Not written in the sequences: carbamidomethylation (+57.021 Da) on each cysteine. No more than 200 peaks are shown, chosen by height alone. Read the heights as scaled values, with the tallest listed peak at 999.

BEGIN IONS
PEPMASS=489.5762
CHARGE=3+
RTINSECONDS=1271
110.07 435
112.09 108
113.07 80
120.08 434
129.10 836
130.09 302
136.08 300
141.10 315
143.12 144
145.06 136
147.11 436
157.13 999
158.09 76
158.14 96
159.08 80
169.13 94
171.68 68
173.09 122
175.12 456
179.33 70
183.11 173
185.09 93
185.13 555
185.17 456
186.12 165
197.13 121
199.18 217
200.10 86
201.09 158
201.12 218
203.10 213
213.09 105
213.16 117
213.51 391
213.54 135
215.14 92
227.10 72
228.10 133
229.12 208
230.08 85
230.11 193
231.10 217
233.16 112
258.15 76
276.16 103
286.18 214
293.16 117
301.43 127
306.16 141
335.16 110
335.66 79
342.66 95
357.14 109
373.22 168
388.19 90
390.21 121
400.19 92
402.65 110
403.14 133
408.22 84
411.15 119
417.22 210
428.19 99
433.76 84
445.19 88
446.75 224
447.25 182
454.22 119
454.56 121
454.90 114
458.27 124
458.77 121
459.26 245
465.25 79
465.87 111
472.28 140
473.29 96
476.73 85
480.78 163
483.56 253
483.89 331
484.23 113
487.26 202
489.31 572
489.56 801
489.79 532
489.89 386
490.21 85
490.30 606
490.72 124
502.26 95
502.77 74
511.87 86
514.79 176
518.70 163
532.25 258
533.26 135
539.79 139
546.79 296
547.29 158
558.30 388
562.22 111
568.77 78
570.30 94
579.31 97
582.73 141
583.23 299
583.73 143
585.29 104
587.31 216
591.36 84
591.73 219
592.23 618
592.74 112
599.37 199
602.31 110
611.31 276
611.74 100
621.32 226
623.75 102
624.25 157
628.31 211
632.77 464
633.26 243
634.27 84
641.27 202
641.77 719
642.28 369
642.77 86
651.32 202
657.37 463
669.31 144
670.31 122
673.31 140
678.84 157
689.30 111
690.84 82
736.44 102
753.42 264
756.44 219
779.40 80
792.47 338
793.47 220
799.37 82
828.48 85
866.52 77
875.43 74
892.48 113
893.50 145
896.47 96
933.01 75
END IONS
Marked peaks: y1 +R = 175.12, y2 +T = 276.16, y5 +DM(ox)I = 651.32, y6 +K = 779.40, y6(2+) = 390.21, y7(2+) +L = 446.75, y9(2+) +AE = 546.79, y10(2+) +E = 611.31, b2 +SG = 145.06, y1-17 = 158.09, y3-18(2+) = 186.12, y5-64 = 587.31, y8-18(2+) = 502.26, y9-64(2+) = 514.79, y10-18(2+) = 602.31, b3-18 = 228.10, b4-18 = 357.14, b8-17 = 799.37, imm. R-17 = 112.09, y7(2+) M+1 = 447.25, y8-18(2+) M+1 = 502.77, y9(2+) M+1 = 547.29
Suggested sequence: SGTEAELKDM(ox)ITR
Confidence: fairly confident, 90%
Chemical formula: C59H103N17O24S | Theoretical neutral mass: 1465.7083 Da | Precursor error: -1.0 ppm | Explained intensity: 12% | Bond coverage: 8 of 12 | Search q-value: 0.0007 | Source protein: Alpha-amylase (amy2al2, Q6DHR7) | Residues: 88-100

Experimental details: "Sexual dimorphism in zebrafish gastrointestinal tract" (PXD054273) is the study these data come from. In terms of species, the sample is from Danio rerio. The sample: material: gastrointestinal tract. Proteolysis was carried out with trypsin. Setup: Q Exactive HF, HCD.